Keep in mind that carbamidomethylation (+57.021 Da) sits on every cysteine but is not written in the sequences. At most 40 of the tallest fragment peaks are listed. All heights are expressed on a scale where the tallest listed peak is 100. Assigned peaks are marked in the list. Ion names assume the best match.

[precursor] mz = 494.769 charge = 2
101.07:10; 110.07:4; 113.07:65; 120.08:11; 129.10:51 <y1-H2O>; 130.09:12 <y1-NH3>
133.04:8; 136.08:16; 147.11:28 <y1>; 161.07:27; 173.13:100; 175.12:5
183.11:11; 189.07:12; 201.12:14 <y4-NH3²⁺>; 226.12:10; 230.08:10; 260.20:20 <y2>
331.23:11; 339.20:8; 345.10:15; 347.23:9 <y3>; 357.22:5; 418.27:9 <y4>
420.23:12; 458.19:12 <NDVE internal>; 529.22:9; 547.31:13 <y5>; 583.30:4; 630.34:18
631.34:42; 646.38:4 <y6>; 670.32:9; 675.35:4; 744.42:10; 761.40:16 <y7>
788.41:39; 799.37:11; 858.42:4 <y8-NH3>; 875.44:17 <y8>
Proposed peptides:
1. LNDVEASLK | high, 99%
PTMs: none | Formula: C42H73N11O16 | Share of listed intensity explained: 30% | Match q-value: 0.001 | Order not fixed by the main ion series: none

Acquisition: Cleaved with trypsin. Acquisition was done on Q Exactive.